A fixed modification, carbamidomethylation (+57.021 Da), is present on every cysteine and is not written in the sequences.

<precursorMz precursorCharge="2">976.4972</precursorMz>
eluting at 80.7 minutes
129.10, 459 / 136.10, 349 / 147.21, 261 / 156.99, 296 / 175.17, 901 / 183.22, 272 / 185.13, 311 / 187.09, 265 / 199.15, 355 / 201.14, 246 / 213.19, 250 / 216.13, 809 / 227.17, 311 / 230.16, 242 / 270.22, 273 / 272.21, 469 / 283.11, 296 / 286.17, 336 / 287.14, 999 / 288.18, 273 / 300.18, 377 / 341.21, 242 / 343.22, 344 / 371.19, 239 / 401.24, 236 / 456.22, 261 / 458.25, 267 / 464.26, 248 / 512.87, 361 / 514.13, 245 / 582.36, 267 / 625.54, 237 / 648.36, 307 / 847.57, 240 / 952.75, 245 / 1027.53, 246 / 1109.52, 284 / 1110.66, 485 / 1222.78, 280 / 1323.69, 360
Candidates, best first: {"TNAIGTATINEAFYAAAPR": "99%"}
PTMs: none | Calculated monoisotopic mass: 1950.9799 Da | Mass error: -0.0 ppm | Explained intensity: 42% | Backbone bonds with an ion: 9 of 18 | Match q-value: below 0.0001 | Protein: Short-chain dehydrogenase/reductase SDR (MSMEI_6482, I7FVG4) | Residues: 100-118 | Protein's organism: Mycolicibacterium smegmatis
Matched peaks:
136.10  imm. Y
175.17  y1
199.15  b2-NH3
216.13  b2
270.22  b3-NH3
272.21  y2
287.14  b3
343.22  y3
648.36  y6
1109.52  y10
1222.78  y11
1323.69  y12

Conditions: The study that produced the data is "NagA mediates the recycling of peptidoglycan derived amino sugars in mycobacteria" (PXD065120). The specimen is from Mycolicibacterium smegmatis. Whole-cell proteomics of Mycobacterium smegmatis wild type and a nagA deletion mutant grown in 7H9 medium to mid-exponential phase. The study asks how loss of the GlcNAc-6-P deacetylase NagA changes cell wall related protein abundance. Conditions of this sample: material: whole cells; medium: Middlebrook 7H9; time: mid-exponential phase (OD600 0.8); genotype: wild type. Digestion was done with trypsin. The instrument in this experiment was Orbitrap Fusion. Expect fragment mass errors of up to 0.5 m/z.